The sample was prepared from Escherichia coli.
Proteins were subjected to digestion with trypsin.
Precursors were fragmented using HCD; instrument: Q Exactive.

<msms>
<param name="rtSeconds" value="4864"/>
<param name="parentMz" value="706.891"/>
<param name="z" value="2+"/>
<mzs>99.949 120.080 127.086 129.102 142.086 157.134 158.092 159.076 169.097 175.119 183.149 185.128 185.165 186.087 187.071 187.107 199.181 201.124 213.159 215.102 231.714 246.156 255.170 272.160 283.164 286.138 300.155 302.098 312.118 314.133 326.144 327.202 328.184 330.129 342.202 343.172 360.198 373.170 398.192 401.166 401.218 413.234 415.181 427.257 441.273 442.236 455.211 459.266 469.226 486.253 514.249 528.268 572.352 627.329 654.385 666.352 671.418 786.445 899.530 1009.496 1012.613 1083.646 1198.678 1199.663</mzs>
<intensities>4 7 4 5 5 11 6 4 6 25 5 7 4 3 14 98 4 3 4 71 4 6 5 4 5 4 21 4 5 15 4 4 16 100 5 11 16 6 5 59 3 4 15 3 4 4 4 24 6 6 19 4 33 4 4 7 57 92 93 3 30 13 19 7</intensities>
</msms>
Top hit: DVDALIDVLVNAR (prob. 99%)
Modified residues: none
Molecular formula: C61H105N17O21
Calculated monoisotopic mass: 1411.7671 Da
Cleavages seen: 11 of 12
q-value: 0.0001
Protein match: 3-demethoxyubiquinol 3-hydroxylase (ubiF, P75728)
Residues: 307-319
Protein's organism: Escherichia coli
Residues the ladder does not order: D1-V2
Explained peaks:
ion	m/z
y1	175.119
y2	246.156
y3	360.198
y4	459.266
y5	572.352
y6	671.418
y7	786.445
y8	899.530
y9	1012.613
y10	1083.646
y11	1198.678
b2	215.102
b3	330.129
b4	401.166
b5	514.249
b6	627.329
y1-NH3	158.092
y3-NH3	343.172
y4-NH3	442.236
b3-H2O	312.118
a2	187.107
a4	373.170
a5	486.253
AL-CO internal	157.134
DA-CO internal	159.076
AL internal	185.128
VL-CO internal	185.165
NA internal	186.087
DA internal	187.071
VL internal	213.159
VDA internal	286.138
DAL internal	300.155
LVN internal	327.202
IDV internal	328.184
LID internal	342.202
DVLV internal	427.257
LIDV internal	441.273